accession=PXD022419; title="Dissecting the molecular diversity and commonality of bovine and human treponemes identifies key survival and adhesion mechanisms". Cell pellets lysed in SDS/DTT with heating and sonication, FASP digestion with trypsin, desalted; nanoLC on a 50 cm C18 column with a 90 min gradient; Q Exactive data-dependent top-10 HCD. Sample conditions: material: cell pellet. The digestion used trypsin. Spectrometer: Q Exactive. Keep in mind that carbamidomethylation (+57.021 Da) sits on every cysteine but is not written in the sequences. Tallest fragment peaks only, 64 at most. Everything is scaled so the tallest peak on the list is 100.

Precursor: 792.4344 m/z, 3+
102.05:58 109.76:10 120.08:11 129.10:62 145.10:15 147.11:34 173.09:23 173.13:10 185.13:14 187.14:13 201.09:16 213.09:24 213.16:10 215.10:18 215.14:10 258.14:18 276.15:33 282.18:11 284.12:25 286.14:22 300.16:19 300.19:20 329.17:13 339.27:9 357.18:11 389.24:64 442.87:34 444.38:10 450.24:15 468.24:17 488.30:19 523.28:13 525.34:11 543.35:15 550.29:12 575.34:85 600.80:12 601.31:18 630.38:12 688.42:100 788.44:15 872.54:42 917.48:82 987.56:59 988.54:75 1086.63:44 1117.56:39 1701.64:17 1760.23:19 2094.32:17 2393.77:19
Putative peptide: KSLTISGTEAETAVDAIISVLEK, probability 99%
Mods: none | Molecular formula: C103H179N25O38 | Monoisotopic mass: 2374.2843 Da | Precursor mass error: -1.2 ppm | Explained intensity: 75% | Bonds covered: 14 of 22 | Protein: ABC transporter periplasmic binding protein, thiB subfamily (HMPREF9195_01799, A0AA87TEC6) | Protein positions: 317-339 | Order taken from the database: K1-I5, G7-T8, A10-E11, T12-A13, A16-I17
Peak labels: imm(E) = 102.05 | y1-H2O = 129.10 | internal TA-CO = 145.10 | y1 = 147.11 | internal TA = 173.09 | internal AI = 185.13 | internal LT-CO = 187.14 | internal EA = 201.09 | internal VL = 213.16 | internal VD = 215.10 | internal LT = 215.14 | y2-H2O = 258.14 | y2 = 276.15 | internal ISV-H2O = 282.18 | internal AVD = 286.14 | internal DAI = 300.16 | internal ISV = 300.19 | internal AVDA = 357.18 | y3 = 389.24 | b9-H2O++ = 450.24 | y4 = 488.30 | b5-H2O = 525.34 | b5 = 543.35 | b11-H2O++ = 550.29 | y5 = 575.34 | b12-H2O++ = 600.80 | b6 = 630.38 | y6 = 688.42 | b8 = 788.44 | y8 = 872.54 | b9 = 917.48 | y9 = 987.56 | y10 = 1086.63 | b11 = 1117.56